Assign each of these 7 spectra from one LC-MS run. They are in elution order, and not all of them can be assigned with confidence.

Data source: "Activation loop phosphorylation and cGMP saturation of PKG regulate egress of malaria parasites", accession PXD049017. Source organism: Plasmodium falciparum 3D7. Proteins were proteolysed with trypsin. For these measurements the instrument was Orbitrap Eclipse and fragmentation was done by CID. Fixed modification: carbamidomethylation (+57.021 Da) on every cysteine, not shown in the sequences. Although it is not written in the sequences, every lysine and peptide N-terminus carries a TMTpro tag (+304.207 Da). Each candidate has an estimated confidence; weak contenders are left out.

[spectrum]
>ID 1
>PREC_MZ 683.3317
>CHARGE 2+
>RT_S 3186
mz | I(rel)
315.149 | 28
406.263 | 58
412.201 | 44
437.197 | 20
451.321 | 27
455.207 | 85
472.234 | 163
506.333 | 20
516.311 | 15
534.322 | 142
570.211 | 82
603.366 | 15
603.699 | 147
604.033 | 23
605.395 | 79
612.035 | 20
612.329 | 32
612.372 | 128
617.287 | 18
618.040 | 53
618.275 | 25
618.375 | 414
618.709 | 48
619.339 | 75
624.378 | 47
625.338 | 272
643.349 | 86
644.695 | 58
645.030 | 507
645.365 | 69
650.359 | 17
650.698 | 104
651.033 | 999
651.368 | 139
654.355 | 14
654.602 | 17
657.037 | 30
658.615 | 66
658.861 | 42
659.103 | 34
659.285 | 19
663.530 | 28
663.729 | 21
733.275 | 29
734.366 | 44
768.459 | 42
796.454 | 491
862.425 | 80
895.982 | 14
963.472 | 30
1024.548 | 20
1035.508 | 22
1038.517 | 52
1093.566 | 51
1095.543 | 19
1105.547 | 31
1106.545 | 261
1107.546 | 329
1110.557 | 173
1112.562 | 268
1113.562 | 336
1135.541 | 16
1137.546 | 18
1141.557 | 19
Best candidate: TQVYPMS[+79.9663]R (95%)
Elemental formula: C50[13C]7H94N13[15N]2O19PS | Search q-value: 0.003 | Observed mass: 1364.649 Da
Ions assigned:
b1: 406.263
y4-H3PO4: 472.234
b2-H2O: 516.311
b2: 534.322
y4: 570.211
a3: 605.395
y5: 733.275
y6-H3PO4: 734.366
a4: 768.459
b4: 796.454
y7-H3PO4: 862.425
b6: 1024.548
b7-H3PO4: 1093.566

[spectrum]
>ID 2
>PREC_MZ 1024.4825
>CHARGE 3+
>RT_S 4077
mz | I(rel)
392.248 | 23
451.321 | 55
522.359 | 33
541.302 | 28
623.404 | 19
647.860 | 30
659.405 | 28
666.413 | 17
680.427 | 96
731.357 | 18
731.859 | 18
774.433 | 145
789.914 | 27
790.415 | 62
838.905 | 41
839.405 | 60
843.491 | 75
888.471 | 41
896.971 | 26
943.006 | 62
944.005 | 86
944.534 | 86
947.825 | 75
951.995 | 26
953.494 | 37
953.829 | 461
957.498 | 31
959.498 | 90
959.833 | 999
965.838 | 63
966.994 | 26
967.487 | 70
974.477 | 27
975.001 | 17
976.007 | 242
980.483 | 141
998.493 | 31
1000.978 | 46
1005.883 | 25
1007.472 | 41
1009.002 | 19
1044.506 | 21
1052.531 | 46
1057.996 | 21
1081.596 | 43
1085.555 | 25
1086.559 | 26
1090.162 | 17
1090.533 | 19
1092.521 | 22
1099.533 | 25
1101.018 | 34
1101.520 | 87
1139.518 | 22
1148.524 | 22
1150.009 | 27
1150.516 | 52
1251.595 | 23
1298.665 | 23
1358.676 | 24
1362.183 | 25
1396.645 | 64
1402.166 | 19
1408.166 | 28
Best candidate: none found
Observed mass: 3070.426 Da

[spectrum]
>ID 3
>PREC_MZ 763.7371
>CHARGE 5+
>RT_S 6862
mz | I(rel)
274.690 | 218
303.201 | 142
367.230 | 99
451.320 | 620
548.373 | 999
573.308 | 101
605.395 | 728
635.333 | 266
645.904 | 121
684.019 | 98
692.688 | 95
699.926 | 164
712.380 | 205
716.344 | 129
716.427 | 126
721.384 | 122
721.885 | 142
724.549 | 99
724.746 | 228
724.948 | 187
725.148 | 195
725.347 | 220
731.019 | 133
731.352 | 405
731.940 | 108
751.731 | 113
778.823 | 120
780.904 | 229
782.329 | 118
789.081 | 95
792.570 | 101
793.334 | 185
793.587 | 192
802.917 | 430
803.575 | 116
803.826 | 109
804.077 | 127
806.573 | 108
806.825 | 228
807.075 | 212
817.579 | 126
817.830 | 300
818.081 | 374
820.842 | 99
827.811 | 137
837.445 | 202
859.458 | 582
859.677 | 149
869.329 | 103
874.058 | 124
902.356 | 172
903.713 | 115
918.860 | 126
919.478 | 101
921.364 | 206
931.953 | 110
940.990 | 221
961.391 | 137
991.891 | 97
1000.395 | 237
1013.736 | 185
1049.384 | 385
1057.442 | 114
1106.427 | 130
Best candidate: not identified
Observed mass: 3813.649 Da

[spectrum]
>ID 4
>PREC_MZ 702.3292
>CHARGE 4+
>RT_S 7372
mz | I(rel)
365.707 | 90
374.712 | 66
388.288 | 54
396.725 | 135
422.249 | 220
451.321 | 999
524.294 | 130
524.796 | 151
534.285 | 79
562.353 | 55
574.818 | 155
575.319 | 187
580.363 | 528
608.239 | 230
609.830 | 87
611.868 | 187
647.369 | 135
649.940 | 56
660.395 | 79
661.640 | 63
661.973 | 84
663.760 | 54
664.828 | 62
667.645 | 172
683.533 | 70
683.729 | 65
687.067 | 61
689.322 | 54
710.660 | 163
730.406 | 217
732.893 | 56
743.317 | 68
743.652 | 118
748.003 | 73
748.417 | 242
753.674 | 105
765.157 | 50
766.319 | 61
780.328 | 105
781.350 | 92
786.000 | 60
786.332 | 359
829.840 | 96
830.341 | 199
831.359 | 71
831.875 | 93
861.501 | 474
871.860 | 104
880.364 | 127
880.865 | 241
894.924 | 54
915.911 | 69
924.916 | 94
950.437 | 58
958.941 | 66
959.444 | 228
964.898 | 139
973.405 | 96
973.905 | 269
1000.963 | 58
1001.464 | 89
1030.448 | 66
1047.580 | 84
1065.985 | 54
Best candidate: no reliable match
Observed mass: 2805.288 Da

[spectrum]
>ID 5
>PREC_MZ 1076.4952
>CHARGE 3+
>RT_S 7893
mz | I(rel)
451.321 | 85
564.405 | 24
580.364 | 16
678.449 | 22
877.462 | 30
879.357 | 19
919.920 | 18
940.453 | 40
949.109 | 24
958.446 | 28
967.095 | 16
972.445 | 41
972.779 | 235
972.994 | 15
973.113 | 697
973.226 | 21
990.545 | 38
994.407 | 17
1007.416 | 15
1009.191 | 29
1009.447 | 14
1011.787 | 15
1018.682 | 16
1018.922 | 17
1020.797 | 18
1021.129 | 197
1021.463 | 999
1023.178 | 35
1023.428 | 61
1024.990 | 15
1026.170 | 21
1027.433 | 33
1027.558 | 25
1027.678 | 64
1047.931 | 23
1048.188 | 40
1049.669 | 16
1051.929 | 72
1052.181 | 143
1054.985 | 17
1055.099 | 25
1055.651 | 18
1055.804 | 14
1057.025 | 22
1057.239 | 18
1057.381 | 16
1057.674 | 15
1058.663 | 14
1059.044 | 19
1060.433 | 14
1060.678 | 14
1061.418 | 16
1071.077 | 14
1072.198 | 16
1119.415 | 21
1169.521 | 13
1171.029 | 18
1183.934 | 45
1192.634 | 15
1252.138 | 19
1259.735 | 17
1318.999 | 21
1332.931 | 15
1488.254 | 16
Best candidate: none found
Observed mass: 3226.464 Da

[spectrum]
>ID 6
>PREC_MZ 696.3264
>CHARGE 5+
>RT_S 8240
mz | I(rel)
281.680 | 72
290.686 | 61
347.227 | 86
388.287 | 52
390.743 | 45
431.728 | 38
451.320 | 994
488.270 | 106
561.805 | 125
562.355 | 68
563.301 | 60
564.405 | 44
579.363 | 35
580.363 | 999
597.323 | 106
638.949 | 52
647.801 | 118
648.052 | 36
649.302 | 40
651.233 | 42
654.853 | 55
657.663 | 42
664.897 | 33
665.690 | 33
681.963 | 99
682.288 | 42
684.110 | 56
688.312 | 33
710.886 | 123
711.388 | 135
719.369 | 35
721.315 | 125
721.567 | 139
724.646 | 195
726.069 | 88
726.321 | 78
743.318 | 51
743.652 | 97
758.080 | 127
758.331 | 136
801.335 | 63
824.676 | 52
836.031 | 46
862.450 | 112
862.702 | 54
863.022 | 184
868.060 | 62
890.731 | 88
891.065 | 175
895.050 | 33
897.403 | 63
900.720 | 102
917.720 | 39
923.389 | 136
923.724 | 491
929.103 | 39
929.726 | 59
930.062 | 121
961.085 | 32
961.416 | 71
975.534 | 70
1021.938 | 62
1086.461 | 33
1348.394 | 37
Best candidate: unknown
Observed mass: 3476.596 Da

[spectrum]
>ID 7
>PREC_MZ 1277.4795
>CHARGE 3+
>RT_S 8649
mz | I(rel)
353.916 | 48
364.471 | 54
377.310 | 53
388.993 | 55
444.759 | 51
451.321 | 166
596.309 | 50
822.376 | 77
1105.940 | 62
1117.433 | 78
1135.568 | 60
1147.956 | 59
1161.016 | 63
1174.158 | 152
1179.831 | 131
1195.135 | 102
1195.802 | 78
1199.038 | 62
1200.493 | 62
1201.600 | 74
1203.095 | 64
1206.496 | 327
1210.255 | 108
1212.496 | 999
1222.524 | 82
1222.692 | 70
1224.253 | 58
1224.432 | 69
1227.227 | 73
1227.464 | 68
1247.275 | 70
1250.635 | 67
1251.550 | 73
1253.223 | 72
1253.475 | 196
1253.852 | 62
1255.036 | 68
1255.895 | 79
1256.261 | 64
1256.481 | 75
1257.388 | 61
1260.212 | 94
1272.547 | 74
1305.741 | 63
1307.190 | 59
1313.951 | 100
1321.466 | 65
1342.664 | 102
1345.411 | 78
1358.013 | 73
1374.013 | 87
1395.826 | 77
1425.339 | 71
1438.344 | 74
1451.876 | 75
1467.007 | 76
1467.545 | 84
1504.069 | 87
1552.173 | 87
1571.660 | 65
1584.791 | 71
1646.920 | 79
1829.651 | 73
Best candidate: unassigned
Observed mass: 3829.417 Da